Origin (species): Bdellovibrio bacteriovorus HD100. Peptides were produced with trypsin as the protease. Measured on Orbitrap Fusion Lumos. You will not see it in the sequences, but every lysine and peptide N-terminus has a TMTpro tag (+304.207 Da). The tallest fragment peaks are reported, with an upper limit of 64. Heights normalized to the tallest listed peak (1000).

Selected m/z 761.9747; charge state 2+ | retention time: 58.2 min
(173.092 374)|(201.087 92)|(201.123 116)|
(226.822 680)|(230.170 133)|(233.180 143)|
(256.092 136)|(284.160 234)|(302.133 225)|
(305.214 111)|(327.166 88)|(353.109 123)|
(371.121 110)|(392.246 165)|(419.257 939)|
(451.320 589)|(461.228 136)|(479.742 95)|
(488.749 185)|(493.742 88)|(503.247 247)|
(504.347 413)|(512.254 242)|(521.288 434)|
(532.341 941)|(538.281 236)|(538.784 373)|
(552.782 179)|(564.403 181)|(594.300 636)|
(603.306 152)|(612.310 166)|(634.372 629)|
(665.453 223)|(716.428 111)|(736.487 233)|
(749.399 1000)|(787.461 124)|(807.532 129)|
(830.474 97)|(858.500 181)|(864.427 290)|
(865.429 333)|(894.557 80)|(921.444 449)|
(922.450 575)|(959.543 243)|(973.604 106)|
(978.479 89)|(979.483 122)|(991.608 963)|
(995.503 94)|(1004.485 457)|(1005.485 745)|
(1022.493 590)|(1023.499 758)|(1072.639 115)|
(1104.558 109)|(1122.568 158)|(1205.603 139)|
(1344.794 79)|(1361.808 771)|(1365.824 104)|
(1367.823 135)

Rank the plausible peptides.
NIPSAATIK, 0.99

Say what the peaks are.
991.61 = y7, 532.34 = b2, 419.26 = b1, 451.32 = y1, 504.35 = a2, 959.54 = b7, 736.49 = y4, 665.45 = y3, 564.40 = y2, 858.50 = b6, 807.53 = y5, 787.46 = b5, 1072.64 = b8, 716.43 = b4, 305.21 = intact tag, 973.60 = y7-H2O, 327.17 = internal PSAA, 894.56 = y6

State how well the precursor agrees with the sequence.
Calculated m/z: 761.9761; error: -1.8 ppm.